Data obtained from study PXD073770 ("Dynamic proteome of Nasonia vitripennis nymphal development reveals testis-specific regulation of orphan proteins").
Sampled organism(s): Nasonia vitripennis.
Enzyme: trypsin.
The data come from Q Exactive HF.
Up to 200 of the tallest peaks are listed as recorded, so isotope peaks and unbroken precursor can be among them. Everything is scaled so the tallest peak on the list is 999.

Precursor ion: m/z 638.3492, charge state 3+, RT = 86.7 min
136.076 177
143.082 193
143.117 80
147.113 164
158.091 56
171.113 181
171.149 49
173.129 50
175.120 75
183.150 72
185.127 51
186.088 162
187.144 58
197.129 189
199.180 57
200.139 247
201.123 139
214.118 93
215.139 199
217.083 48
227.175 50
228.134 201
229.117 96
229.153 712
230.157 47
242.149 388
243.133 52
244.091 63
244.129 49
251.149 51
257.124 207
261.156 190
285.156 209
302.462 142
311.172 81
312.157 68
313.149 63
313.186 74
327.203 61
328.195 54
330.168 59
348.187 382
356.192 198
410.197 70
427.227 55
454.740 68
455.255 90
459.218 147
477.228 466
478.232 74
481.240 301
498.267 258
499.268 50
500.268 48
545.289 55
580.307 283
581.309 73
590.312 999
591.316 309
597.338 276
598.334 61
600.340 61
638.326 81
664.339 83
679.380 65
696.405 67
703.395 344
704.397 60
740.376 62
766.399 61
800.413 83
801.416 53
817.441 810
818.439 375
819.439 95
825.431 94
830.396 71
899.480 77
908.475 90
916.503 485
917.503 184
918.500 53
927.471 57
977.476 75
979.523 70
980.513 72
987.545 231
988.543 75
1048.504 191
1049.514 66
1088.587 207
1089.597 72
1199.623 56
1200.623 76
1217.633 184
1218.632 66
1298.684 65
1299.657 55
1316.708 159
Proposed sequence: AAVANAVVETAVNIIESNK, very strong
Elemental formula: C82H141N23O29
Mass error: -0.4 ppm
Bonds covered: 17 of 18
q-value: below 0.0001
Protein's organism: Nasonia vitripennis
Identified fragments:
* 147.113 = y1
* 261.156 = y2
* 348.187 = y3
* 477.228 = y4
* 590.312 = y5
* 703.395 = y6
* 817.441 = y7
* 916.503 = y8
* 987.545 = y9
* 1088.587 = y10
* 1217.633 = y11
* 1316.708 = y12
* 143.082 = b2
* 242.149 = b3
* 313.186 = b4
* 427.227 = b5
* 498.267 = b6
* 597.338 = b7
* 696.405 = b8
* 825.431 = b9
* 244.129 = y2-NH3
* 459.218 = y4-H2O
* 800.413 = y7-NH3
* 899.480 = y8-NH3
* 1199.623 = y11-H2O
* 1200.623 = y11-NH3
* 1298.684 = y12-H2O
* 1299.657 = y12-NH3
* 410.197 = b5-NH3
* 481.240 = b6-NH3
* 580.307 = b7-NH3
* 679.380 = b8-NH3
* 908.475 = b10-H2O
* 979.523 = b11-H2O
* 980.513 = b11-NH3
* 143.117 = int(AV-CO)
* 158.091 = int(AN-CO)
* 171.113 = int(AV)
* 186.088 = int(AN)
* 199.180 = int(II-CO)
* 200.139 = int(NI-CO)
* 201.123 = int(VE-CO)
* 214.118 = int(VN)
* 215.139 = int(IE-CO)
* 217.083 = int(ES)
* 227.175 = int(II)
* 228.134 = int(NI)
* 229.117 = int(VE)
* 243.133 = int(IE)
* 257.124 = int(ANA)
* 285.156 = int(VAN)
* 312.157 = int(VET-H2O)
* 327.203 = int(VNI)
* 330.168 = int(VET)
* 356.192 = int(AVAN)
* 478.232 = y4 isotope
* 499.268 = b6 isotope
* 581.309 = b7-NH3 isotope
* 591.316 = y5 isotope
* 704.397 = y6 isotope
* 801.416 = y7-NH3 isotope
* 818.439 = y7 isotope
* 819.439 = y7 2nd isotope
* 917.503 = y8 isotope
* 918.500 = y8 2nd isotope
* 988.543 = y9 isotope
* 1089.597 = y10 isotope
* 1218.632 = y11 isotope